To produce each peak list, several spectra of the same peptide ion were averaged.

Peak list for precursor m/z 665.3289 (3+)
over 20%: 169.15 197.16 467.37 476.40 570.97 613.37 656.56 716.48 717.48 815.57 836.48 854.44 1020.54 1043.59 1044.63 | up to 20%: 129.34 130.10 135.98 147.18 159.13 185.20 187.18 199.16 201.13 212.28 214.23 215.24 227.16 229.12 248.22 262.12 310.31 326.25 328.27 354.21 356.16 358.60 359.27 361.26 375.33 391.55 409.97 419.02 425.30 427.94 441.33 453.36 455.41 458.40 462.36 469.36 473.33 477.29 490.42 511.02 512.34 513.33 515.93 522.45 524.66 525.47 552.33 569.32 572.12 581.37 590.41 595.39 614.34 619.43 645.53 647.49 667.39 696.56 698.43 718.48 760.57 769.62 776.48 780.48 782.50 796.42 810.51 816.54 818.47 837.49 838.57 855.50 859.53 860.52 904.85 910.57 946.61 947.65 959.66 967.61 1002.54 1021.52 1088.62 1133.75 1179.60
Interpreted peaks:
* 147.18 = y1
* 248.22 = y2
* 262.12 = b2
* 310.31 = y5²⁺
* 361.26 = y3
* 375.33 = b3
* 427.94 = b8²⁺
* 467.37 = b9-H2O²⁺
* 473.33 = y4-NH3
* 476.40 = b9²⁺
* 490.42 = y4
* 512.34 = b4
* 515.93 = b10-H2O²⁺
* 522.45 = y9²⁺
* 570.97 = y10²⁺
* 581.37 = b11-H2O²⁺
* 590.41 = b11²⁺
* 595.39 = b5-H2O
* 613.37 = b5
* 619.43 = y5
* 698.43 = y6-H2O
* 716.48 = y6
* 717.48 = y6 iso1
* 810.51 = y15²⁺
* 815.57 = y7
* 816.54 = y7 iso1
* 836.48 = b8-H2O
* 837.49 = b8-H2O iso1
* 854.44 = b8
* 855.50 = b8 iso1
* 946.61 = y8
* 947.65 = y8 iso1
* 1043.59 = y9
* 1044.63 = y9 iso1
* 1179.60 = b11
Top candidate: TC(cam)IHTPGSPPMVPEELTK
Match confidence: very high, 99%
Modified residues: carbamidomethylation on C2 | Formula: C86H140N22O28S2 | Theoretical neutral mass: 1992.9649 Da | Share of listed intensity explained: 50% | Cleavages seen: 14 of 17 | Order taken from the database: T1-C2, P6-S8

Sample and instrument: Organism(s): Zea mays. The spectra were recorded with HCD fragmentation. Fragment masses are of low resolution, good to about 0.5 m/z.